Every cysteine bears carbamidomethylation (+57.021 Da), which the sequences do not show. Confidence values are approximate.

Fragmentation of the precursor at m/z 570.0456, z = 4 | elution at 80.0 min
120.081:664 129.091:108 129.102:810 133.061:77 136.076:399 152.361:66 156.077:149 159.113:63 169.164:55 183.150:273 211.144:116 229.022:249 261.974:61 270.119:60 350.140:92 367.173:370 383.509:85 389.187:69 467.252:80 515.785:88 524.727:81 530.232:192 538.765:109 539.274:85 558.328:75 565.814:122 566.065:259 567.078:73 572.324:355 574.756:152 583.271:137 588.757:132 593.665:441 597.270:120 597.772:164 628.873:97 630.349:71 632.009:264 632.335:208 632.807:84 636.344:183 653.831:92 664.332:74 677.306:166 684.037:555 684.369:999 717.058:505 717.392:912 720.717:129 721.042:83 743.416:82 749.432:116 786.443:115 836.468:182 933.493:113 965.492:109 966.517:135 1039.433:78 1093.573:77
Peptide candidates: {"KKLGTEEFPLIDQTFYPNH": 0.99}
Precursor mass error: +2.4 ppm
Share of listed intensity explained: 32%
Backbone bonds with an ion: 11 of 18
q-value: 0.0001
Taxon: Homo sapiens
Neutral mass: 2276.153 Da
Order not fixed by the main ion series: L3-E7, D12-T14
Fragment ions: 120.081 = imm. F; 129.102 = b2(2+); 136.076 = imm. Y; 156.077 = y1; 270.119 = y2; 350.140 = y3-NH3; 367.173 = y3; 467.252 = b8(2+); 515.785 = b9(2+); 530.232 = y4; 572.324 = b10(2+); 628.873 = b11(2+); 664.332 = y11-NH3(2+); 677.306 = y5; 786.443 = b7; 933.493 = b8

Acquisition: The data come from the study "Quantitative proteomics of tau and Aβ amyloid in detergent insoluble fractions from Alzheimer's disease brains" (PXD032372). Biological source: Homo sapiens. Experimental condition: material: frontal cortex; clinical group: Alzheimer's disease. enzyme=Lys-N. Which instrument and fragmentation? Orbitrap Eclipse and HCD.